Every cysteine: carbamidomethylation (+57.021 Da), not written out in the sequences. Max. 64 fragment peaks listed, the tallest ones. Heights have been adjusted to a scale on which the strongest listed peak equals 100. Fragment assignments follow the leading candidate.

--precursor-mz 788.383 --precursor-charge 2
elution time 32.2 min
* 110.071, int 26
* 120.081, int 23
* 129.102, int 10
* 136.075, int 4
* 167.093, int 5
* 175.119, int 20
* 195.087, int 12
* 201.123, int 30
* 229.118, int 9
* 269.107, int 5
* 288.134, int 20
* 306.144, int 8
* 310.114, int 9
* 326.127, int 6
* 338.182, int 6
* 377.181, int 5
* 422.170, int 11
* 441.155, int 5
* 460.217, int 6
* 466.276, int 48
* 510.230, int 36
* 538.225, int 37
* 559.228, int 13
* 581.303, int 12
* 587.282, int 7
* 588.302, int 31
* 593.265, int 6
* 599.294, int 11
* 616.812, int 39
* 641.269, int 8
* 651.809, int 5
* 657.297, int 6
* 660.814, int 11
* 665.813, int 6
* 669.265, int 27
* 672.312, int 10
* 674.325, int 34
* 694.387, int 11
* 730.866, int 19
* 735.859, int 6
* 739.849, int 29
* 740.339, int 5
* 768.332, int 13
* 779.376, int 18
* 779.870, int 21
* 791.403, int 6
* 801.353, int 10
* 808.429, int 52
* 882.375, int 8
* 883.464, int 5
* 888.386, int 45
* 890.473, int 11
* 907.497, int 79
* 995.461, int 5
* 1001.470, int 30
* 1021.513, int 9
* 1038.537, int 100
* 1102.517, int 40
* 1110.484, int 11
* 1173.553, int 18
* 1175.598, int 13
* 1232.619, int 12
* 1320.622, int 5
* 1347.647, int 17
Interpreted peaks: 175.119 y1, 338.182 y2, 466.276 y3, 581.303 y4, 694.387 y5, 808.429 y6, 907.497 y7, 1038.537 y8, 1175.598 y9, 588.302 y9++, 1232.619 y10, 616.812 y10++, 1347.647 y11, 674.325 y11++, 730.866 y12++, 229.118 b2, 538.225 b5, 669.265 b6, 768.332 b7, 882.375 b8, 995.461 b9, 1110.484 b10, 791.403 y6-NH3, 890.473 y7-NH3, 1021.513 y8-NH3, 665.813 y11-NH3++, 326.127 b6-H2O++, 201.123 a2, 510.230 a5, 641.269 a6, 740.339 a7, 779.376 parent-H2O++, 779.870 parent-NH3++, 167.093 int. GH-CO, 195.087 int. GH, 269.107 int. HM, 310.114 int. DGH, 441.155 int. DGHM, 110.071 imm. H, 136.075 imm. Y
Proposed sequence: DIDGHMVNLDKYR (high)
Formula: C67H106N20O22S; Monoisotopic mass: 1574.7511 Da; Intensity explained: 71%; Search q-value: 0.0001; Protein match: Phospholipid hydroperoxide glutathione peroxidase GPX4 (GPX4, P36969); Protein's organism: Homo sapiens; Measured neutral mass: 1574.751 Da; Order not shown by the fragments: none

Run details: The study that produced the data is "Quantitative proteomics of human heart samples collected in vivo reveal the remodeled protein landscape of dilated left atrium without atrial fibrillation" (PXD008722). Species sampled: Homo sapiens. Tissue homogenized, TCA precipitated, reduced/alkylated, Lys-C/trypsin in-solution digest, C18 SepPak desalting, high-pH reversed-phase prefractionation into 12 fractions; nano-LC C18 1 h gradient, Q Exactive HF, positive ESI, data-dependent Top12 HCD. Conditions of this sample: material: right atrium biopsy; clinical group: mitral valve regurgitation; fraction: 10. The protein sample was treated with trypsin for digestion. Fragmentation by HCD.